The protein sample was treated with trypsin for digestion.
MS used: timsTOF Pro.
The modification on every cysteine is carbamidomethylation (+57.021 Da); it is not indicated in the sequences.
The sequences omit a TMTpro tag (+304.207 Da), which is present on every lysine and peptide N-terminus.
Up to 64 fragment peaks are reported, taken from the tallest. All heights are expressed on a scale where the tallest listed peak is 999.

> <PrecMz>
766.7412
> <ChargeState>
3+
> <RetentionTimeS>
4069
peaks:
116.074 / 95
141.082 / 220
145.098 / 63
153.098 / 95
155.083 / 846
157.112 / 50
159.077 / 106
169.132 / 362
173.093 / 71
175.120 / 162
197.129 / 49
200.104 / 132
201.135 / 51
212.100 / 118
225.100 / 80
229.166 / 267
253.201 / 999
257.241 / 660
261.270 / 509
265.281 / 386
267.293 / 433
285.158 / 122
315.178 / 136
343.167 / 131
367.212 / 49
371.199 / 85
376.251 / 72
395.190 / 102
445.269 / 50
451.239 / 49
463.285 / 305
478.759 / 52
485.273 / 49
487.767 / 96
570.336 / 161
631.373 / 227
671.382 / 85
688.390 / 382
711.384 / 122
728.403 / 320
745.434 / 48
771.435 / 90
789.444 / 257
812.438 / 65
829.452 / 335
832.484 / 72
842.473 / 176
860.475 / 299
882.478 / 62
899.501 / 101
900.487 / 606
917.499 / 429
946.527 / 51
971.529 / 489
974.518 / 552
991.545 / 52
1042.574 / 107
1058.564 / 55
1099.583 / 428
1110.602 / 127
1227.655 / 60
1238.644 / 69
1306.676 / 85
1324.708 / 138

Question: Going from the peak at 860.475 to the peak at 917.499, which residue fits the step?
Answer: The gap comes to 57.024. The residue that fits is glycine (G), residue mass 57.021.

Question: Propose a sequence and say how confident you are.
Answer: ASPAGTAGGPGAGAAATGTGPVAAR (secure)

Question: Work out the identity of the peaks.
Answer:
145.10  internal TA-CO
155.08  internal GP
159.08  internal GT
169.13  internal PV-CO
173.09  internal TA
175.12  y1
197.13  internal PV
200.10  internal AGA
376.25  b1
445.27  b2-H2O
463.29  b2
570.34  y6
631.37  b4
671.38  y7
688.39  b5
711.38  y8-NH3
728.40  y8
771.44  b6-H2O
789.44  b6
812.44  y9-NH3
829.45  y9
832.48  a7
842.47  b7-H2O
860.48  b7
882.48  y10-H2O
899.50  b8-H2O
900.49  y10
917.50  b8
946.53  a9
971.53  y11
974.52  b9
1042.57  y12
1099.58  y13
1110.60  b11-H2O
1227.66  y15
1238.64  b13-H2O
1306.68  y16-H2O
1324.71  y16

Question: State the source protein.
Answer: Transcription initiation factor TFIID subunit 10 (A0A8C2MDI4), residues 43 to 67; number of other genes with the same peptide: 1.